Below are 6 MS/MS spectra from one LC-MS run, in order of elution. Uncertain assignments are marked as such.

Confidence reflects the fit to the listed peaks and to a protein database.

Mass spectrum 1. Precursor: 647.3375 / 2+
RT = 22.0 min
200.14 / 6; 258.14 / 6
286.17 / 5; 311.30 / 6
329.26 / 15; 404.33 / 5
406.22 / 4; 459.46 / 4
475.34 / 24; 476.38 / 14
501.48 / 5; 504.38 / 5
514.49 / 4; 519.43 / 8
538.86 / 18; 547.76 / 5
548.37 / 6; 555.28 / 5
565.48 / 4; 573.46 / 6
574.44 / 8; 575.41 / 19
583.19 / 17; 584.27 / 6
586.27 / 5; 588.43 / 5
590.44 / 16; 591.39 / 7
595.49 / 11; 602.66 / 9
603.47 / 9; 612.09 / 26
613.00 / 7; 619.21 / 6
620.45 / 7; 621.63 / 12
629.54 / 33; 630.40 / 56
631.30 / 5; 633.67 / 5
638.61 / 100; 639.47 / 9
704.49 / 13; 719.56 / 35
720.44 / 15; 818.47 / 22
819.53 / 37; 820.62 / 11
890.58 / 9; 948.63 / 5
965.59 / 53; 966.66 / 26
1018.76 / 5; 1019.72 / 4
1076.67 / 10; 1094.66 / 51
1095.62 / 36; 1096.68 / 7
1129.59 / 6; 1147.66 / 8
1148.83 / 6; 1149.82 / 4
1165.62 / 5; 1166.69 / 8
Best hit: AKEFVEN[+0.9840]AKEK
ID confidence: confident
Runners-up: n/a
Protein match: UPF0337 protein SAV0840 (SAV0840, Q99VG5)
Species: Staphylococcus aureus
Identified fragments:
200.14 / 6 <b2>; 258.14 / 6 <unassigned>
286.17 / 5 <unassigned>; 311.30 / 6 <b3-H2O>
329.26 / 15 <b3>; 404.33 / 5 <y3>
406.22 / 4 <unassigned>; 459.46 / 4 <b4-NH3>
475.34 / 24 <y4>; 476.38 / 14 <b4>
501.48 / 5 <unassigned>; 504.38 / 5 <unassigned>
514.49 / 4 <unassigned>; 519.43 / 8 <unassigned>
538.86 / 18 <y9-H2O++>; 547.76 / 5 <unassigned>
548.37 / 6 <unassigned>; 555.28 / 5 <unassigned>
565.48 / 4 <unassigned>; 573.46 / 6 <y5-NH3>
574.44 / 8 <b10++>; 575.41 / 19 <b5>
583.19 / 17 <unassigned>; 584.27 / 6 <unassigned>
586.27 / 5 <unassigned>; 588.43 / 5 <unassigned>
590.44 / 16 <y5>; 591.39 / 7 <y5 isotope>
595.49 / 11 <unassigned>; 602.66 / 9 <unassigned>
603.47 / 9 <unassigned>; 612.09 / 26 <y10++>
613.00 / 7 <unassigned>; 619.21 / 6 <unassigned>
620.45 / 7 <unassigned>; 621.63 / 12 <unassigned>
629.54 / 33 <unassigned>; 630.40 / 56 <unassigned>
631.30 / 5 <unassigned>; 633.67 / 5 <unassigned>
638.61 / 100 <precursor-H2O++>; 639.47 / 9 <unassigned>
704.49 / 13 <b6>; 719.56 / 35 <y6>
720.44 / 15 <y6 isotope>; 818.47 / 22 <y7>
819.53 / 37 <b7>; 820.62 / 11 <b7 isotope>
890.58 / 9 <b8>; 948.63 / 5 <y8-NH3>
965.59 / 53 <y8>; 966.66 / 26 <y8 isotope>
1018.76 / 5 <b9>; 1019.72 / 4 <b9 isotope>
1076.67 / 10 <y9-H2O>; 1094.66 / 51 <y9>
1095.62 / 36 <y9 isotope>; 1096.68 / 7 <unassigned>
1129.59 / 6 <b10-H2O>; 1147.66 / 8 <b10>
1148.83 / 6 <b10 isotope>; 1149.82 / 4 <unassigned>
1165.62 / 5 <unassigned>; 1166.69 / 8 <unassigned>

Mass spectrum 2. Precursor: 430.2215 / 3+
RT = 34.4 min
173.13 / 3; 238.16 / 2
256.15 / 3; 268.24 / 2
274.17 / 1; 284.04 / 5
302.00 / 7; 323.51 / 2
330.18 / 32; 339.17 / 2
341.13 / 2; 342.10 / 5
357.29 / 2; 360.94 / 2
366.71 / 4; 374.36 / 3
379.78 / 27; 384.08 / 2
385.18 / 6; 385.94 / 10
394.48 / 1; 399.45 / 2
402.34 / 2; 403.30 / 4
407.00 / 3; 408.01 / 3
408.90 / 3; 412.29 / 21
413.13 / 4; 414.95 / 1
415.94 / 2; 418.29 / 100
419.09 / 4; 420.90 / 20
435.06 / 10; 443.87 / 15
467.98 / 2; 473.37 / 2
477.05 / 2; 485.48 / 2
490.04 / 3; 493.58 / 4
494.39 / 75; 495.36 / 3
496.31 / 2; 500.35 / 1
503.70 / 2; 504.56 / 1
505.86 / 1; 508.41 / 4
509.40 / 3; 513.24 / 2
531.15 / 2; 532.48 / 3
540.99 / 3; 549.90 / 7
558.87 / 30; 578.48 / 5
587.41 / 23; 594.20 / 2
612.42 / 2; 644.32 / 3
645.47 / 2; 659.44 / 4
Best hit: N[+0.9840]GETQVGEVAKR
ID confidence: confident
Runners-up: n/a
Protein match: Chaperone protein DnaK (dnaK, A6QHC3)
Species: Staphylococcus aureus
Identified fragments:
173.13 / 3 <b2>; 238.16 / 2 <unassigned>
256.15 / 3 <unassigned>; 268.24 / 2 <unassigned>
274.17 / 1 <unassigned>; 284.04 / 5 <unassigned>
302.00 / 7 <unassigned>; 323.51 / 2 <unassigned>
330.18 / 32 <y6++ or y9+++>; 339.17 / 2 <unassigned>
341.13 / 2 <unassigned>; 342.10 / 5 <unassigned>
357.29 / 2 <unassigned>; 360.94 / 2 <unassigned>
366.71 / 4 <unassigned>; 374.36 / 3 <y3>
379.78 / 27 <y7++>; 384.08 / 2 <unassigned>
385.18 / 6 <unassigned>; 385.94 / 10 <unassigned>
394.48 / 1 <unassigned>; 399.45 / 2 <unassigned>
402.34 / 2 <unassigned>; 403.30 / 4 <b4>
407.00 / 3 <unassigned>; 408.01 / 3 <unassigned>
408.90 / 3 <unassigned>; 412.29 / 21 <unassigned>
413.13 / 4 <unassigned>; 414.95 / 1 <unassigned>
415.94 / 2 <unassigned>; 418.29 / 100 <unassigned>
419.09 / 4 <unassigned>; 420.90 / 20 <unassigned>
435.06 / 10 <y8-H2O++>; 443.87 / 15 <y8++>
467.98 / 2 <unassigned>; 473.37 / 2 <unassigned>
477.05 / 2 <unassigned>; 485.48 / 2 <unassigned>
490.04 / 3 <unassigned>; 493.58 / 4 <unassigned>
494.39 / 75 <y9++>; 495.36 / 3 <unassigned>
496.31 / 2 <unassigned>; 500.35 / 1 <unassigned>
503.70 / 2 <unassigned>; 504.56 / 1 <unassigned>
505.86 / 1 <unassigned>; 508.41 / 4 <unassigned>
509.40 / 3 <unassigned>; 513.24 / 2 <b5-H2O>
531.15 / 2 <b5>; 532.48 / 3 <unassigned>
540.99 / 3 <unassigned>; 549.90 / 7 <unassigned>
558.87 / 30 <y10++>; 578.48 / 5 <unassigned>
587.41 / 23 <y11++>; 594.20 / 2 <unassigned>
612.42 / 2 <unassigned>; 644.32 / 3 <unassigned>
645.47 / 2 <unassigned>; 659.44 / 4 <y6>

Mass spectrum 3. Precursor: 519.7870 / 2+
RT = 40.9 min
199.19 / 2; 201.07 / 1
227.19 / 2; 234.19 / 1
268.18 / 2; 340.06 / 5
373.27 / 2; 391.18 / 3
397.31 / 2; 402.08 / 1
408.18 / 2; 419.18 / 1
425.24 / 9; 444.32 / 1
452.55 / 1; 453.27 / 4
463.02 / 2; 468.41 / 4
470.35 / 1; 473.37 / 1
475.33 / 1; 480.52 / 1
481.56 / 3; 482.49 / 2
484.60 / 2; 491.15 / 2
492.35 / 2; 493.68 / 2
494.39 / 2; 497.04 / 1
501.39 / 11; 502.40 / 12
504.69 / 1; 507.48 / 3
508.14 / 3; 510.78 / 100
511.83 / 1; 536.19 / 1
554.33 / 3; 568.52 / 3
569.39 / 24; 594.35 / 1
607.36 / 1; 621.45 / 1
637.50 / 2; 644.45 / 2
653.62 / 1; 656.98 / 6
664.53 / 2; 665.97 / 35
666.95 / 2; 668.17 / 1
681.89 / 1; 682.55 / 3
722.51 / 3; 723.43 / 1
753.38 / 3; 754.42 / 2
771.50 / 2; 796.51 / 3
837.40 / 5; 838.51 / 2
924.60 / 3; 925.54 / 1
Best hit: QNNITAEIK[+8.0142]
ID confidence: confident
Runners-up: n/a
Protein match: D-alanine--D-alanine ligase (ddl, A6QIS7)
Species: Staphylococcus aureus
Identified fragments:
199.19 / 2 <unassigned>; 201.07 / 1 <unassigned>
227.19 / 2 <unassigned>; 234.19 / 1 <unassigned>
268.18 / 2 <y2>; 340.06 / 5 <b3-NH3>
373.27 / 2 <unassigned>; 391.18 / 3 <unassigned>
397.31 / 2 <unassigned>; 402.08 / 1 <unassigned>
408.18 / 2 <unassigned>; 419.18 / 1 <unassigned>
425.24 / 9 <unassigned>; 444.32 / 1 <unassigned>
452.55 / 1 <unassigned>; 453.27 / 4 <b4-NH3>
463.02 / 2 <unassigned>; 468.41 / 4 <y4>
470.35 / 1 <unassigned>; 473.37 / 1 <unassigned>
475.33 / 1 <unassigned>; 480.52 / 1 <unassigned>
481.56 / 3 <unassigned>; 482.49 / 2 <unassigned>
484.60 / 2 <unassigned>; 491.15 / 2 <unassigned>
492.35 / 2 <unassigned>; 493.68 / 2 <unassigned>
494.39 / 2 <unassigned>; 497.04 / 1 <unassigned>
501.39 / 11 <unassigned>; 502.40 / 12 <unassigned>
504.69 / 1 <unassigned>; 507.48 / 3 <unassigned>
508.14 / 3 <unassigned>; 510.78 / 100 <precursor-H2O++>
511.83 / 1 <unassigned>; 536.19 / 1 <unassigned>
554.33 / 3 <b5-NH3>; 568.52 / 3 <unassigned>
569.39 / 24 <y5>; 594.35 / 1 <unassigned>
607.36 / 1 <unassigned>; 621.45 / 1 <unassigned>
637.50 / 2 <unassigned>; 644.45 / 2 <unassigned>
653.62 / 1 <unassigned>; 656.98 / 6 <unassigned>
664.53 / 2 <unassigned>; 665.97 / 35 <unassigned>
666.95 / 2 <unassigned>; 668.17 / 1 <unassigned>
681.89 / 1 <unassigned>; 682.55 / 3 <y6>
722.51 / 3 <unassigned>; 723.43 / 1 <unassigned>
753.38 / 3 <b7-H2O>; 754.42 / 2 <unassigned>
771.50 / 2 <unassigned>; 796.51 / 3 <y7>
837.40 / 5 <unassigned>; 838.51 / 2 <unassigned>
924.60 / 3 <unassigned>; 925.54 / 1 <unassigned>

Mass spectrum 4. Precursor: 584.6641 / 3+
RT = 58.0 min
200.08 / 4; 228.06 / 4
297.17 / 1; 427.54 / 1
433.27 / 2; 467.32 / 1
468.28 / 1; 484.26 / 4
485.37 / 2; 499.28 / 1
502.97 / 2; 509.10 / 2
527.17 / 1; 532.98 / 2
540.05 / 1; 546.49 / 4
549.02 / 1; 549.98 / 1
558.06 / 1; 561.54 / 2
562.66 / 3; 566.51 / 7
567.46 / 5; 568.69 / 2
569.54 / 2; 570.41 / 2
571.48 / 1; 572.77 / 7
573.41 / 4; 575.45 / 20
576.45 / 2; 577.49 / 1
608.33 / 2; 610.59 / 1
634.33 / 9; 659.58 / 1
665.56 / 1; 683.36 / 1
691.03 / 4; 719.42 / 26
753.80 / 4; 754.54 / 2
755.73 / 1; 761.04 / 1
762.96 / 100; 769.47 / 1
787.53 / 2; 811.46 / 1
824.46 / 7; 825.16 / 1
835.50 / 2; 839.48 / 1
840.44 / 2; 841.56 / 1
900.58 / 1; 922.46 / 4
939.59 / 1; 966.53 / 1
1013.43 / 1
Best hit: NLSGINGEIR[+10.0083]PGIVHR[+10.0083]
ID confidence: confident
Runners-up: n/a
Protein match: Pseudouridine synthase (NWMN_1108, A0A0H3K874)
Species: Staphylococcus aureus
Identified fragments:
200.08 / 4 <a2>; 228.06 / 4 <b2>
297.17 / 1 <unassigned>; 427.54 / 1 <unassigned>
433.27 / 2 <unassigned>; 467.32 / 1 <unassigned>
468.28 / 1 <unassigned>; 484.26 / 4 <y8++>
485.37 / 2 <unassigned>; 499.28 / 1 <unassigned>
502.97 / 2 <unassigned>; 509.10 / 2 <unassigned>
527.17 / 1 <unassigned>; 532.98 / 2 <unassigned>
540.05 / 1 <unassigned>; 546.49 / 4 <unassigned>
549.02 / 1 <unassigned>; 549.98 / 1 <unassigned>
558.06 / 1 <unassigned>; 561.54 / 2 <unassigned>
562.66 / 3 <unassigned>; 566.51 / 7 <unassigned>
567.46 / 5 <unassigned>; 568.69 / 2 <unassigned>
569.54 / 2 <unassigned>; 570.41 / 2 <unassigned>
571.48 / 1 <unassigned>; 572.77 / 7 <unassigned>
573.41 / 4 <y5-H2O>; 575.45 / 20 <unassigned>
576.45 / 2 <unassigned>; 577.49 / 1 <unassigned>
608.33 / 2 <unassigned>; 610.59 / 1 <unassigned>
634.33 / 9 <y11++>; 659.58 / 1 <unassigned>
665.56 / 1 <unassigned>; 683.36 / 1 <unassigned>
691.03 / 4 <y12++>; 719.42 / 26 <y13++>
753.80 / 4 <unassigned>; 754.54 / 2 <unassigned>
755.73 / 1 <unassigned>; 761.04 / 1 <unassigned>
762.96 / 100 <y14++>; 769.47 / 1 <unassigned>
787.53 / 2 <unassigned>; 811.46 / 1 <unassigned>
824.46 / 7 <unassigned>; 825.16 / 1 <unassigned>
835.50 / 2 <unassigned>; 839.48 / 1 <unassigned>
840.44 / 2 <unassigned>; 841.56 / 1 <unassigned>
900.58 / 1 <unassigned>; 922.46 / 4 <unassigned>
939.59 / 1 <unassigned>; 966.53 / 1 <unassigned>
1013.43 / 1 <unassigned>

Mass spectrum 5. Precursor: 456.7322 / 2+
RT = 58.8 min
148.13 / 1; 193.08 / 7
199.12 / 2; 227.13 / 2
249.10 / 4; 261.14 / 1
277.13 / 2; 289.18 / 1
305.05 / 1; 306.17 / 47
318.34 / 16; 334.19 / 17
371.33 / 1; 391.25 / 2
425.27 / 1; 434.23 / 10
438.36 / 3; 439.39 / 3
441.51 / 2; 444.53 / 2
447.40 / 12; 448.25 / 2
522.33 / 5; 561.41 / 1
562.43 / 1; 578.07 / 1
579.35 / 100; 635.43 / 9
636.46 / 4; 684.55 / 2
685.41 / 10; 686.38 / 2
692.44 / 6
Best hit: unknown

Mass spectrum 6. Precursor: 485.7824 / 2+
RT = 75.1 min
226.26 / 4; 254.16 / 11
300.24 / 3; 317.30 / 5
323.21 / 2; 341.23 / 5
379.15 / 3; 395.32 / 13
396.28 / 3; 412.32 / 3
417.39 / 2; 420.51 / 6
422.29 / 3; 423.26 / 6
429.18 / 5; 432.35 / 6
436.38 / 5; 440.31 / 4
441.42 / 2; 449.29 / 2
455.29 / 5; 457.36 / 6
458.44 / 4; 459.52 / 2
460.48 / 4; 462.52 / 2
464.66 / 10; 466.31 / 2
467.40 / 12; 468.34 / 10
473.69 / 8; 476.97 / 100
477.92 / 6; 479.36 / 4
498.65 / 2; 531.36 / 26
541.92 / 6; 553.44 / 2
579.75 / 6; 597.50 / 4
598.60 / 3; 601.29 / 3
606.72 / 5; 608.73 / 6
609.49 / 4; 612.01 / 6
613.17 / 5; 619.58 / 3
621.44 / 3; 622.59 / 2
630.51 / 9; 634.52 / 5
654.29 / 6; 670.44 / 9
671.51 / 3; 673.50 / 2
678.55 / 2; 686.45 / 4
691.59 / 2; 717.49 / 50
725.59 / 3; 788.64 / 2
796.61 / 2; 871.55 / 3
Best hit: [+26.0157]-LNSVVDAVK
ID confidence: likely
Runners-up: n/a
Identified fragments:
226.26 / 4 <a2>; 254.16 / 11 <b2>
300.24 / 3 <y3-NH3>; 317.30 / 5 <y3>
323.21 / 2 <b3-H2O>; 341.23 / 5 <b3>
379.15 / 3 <unassigned>; 395.32 / 13 <unassigned>
396.28 / 3 <unassigned>; 412.32 / 3 <unassigned>
417.39 / 2 <unassigned>; 420.51 / 6 <unassigned>
422.29 / 3 <b4-H2O>; 423.26 / 6 <b4-NH3>
429.18 / 5 <unassigned>; 432.35 / 6 <y4>
436.38 / 5 <unassigned>; 440.31 / 4 <b4>
441.42 / 2 <unassigned>; 449.29 / 2 <unassigned>
455.29 / 5 <unassigned>; 457.36 / 6 <unassigned>
458.44 / 4 <unassigned>; 459.52 / 2 <unassigned>
460.48 / 4 <unassigned>; 462.52 / 2 <unassigned>
464.66 / 10 <unassigned>; 466.31 / 2 <unassigned>
467.40 / 12 <unassigned>; 468.34 / 10 <unassigned>
473.69 / 8 <unassigned>; 476.97 / 100 <precursor-H2O++>
477.92 / 6 <unassigned>; 479.36 / 4 <unassigned>
498.65 / 2 <unassigned>; 531.36 / 26 <y5>
541.92 / 6 <unassigned>; 553.44 / 2 <unassigned>
579.75 / 6 <unassigned>; 597.50 / 4 <unassigned>
598.60 / 3 <unassigned>; 601.29 / 3 <unassigned>
606.72 / 5 <unassigned>; 608.73 / 6 <unassigned>
609.49 / 4 <unassigned>; 612.01 / 6 <unassigned>
613.17 / 5 <unassigned>; 619.58 / 3 <unassigned>
621.44 / 3 <unassigned>; 622.59 / 2 <unassigned>
630.51 / 9 <y6>; 634.52 / 5 <unassigned>
654.29 / 6 <unassigned>; 670.44 / 9 <unassigned>
671.51 / 3 <unassigned>; 673.50 / 2 <unassigned>
678.55 / 2 <unassigned>; 686.45 / 4 <unassigned>
691.59 / 2 <unassigned>; 717.49 / 50 <y7>
725.59 / 3 <b7>; 788.64 / 2 <unassigned>
796.61 / 2 <unassigned>; 871.55 / 3 <unassigned>

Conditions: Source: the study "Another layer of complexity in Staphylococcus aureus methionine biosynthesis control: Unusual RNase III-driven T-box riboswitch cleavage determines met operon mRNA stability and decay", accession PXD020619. The origin of the sample is Staphylococcus aureus subsp. aureus str. Newman. Proteolysis: trypsin. These are CID spectra. Fragment m/z values are accurate only to about 0.5.